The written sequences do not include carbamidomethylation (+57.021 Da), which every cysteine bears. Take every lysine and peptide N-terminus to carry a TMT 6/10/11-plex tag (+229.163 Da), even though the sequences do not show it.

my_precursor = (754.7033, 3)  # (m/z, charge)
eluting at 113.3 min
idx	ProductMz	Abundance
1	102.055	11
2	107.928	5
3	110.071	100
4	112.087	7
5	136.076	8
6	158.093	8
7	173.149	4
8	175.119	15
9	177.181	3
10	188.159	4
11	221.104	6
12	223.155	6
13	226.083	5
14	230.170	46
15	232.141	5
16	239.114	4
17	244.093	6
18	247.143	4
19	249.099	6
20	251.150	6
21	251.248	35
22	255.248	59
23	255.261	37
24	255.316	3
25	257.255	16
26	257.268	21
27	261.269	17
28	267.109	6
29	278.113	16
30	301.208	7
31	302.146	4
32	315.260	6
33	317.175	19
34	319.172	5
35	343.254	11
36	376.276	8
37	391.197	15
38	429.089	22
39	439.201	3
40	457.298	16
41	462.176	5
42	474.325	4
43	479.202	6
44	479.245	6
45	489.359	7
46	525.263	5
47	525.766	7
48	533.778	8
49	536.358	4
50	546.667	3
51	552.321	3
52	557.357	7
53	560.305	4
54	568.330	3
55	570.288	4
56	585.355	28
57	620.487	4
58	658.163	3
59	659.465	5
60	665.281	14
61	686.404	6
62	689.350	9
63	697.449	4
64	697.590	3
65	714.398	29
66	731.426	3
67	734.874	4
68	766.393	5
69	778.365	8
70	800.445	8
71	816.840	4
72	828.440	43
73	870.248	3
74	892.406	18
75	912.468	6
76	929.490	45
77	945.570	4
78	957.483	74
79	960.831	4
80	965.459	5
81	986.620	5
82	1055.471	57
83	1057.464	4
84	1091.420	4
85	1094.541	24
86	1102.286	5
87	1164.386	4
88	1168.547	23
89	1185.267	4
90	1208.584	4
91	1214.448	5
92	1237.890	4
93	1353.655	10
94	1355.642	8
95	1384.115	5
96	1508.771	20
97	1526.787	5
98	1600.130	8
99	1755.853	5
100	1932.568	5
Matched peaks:
175.119: y1 +R
232.141: y2 +G
319.172: y3 +S
479.202: y4 +C
665.281: y5 +W
778.365: y6 +L
892.406: y7 +N
1055.471: y8 +Y
1168.547: y9 +I
343.254: b1 +L
457.298: b2 +N
585.355: b3 +Q
714.398: b4 +E
828.440: b5 +N
957.483: b6 +E
1094.541: b7 +H
158.093: y1-NH3
302.146: y3-NH3
462.176: y4-NH3
568.330: b3-NH3
1353.655: b9-NH3
315.260: a1
557.357: a3
686.404: a4
800.445: a5
929.490: a6
223.155: internal-HI-CO
226.083: internal-EN-H2O
239.114: internal-EH-CO
244.093: internal-EN
249.099: internal-EH-H2O
251.150: internal-HI
267.109: internal-EH
278.113: internal-YN
391.197: internal-IYN
102.055: imm(E)
110.071: imm(H)
112.087: imm(R-NH3)
136.076: imm(Y)
230.170: tag ion
Interpretation: LNQENEHIYNLWCSGR, 99%
Modifications: only the fixed ones
Theoretical neutral mass: 2261.0850 Da
Mass error: +1.3 ppm
Intensity explained: 59%
Backbone bonds with an ion: 15 of 15
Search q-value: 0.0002
Source protein: PAT complex subunit CCDC47 (A0A3Q2CV64)
Protein positions: 203-218
Measured neutral mass: 2261.088 Da
Stretches of unproven order: none

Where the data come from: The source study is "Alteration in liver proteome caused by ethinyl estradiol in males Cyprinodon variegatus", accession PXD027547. This one is from Cyprinodon variegatus. Conditions of this sample: run type: fraction series; material: liver; sex: male; TMT mix: 5 ethinyl estradiol 100 ng/L pools and 5 solvent control (DMSO) pools; time: 7 days exposure. Peptides were generated by digestion with trypsin. Note that the instrument was LTQ Orbitrap Elite.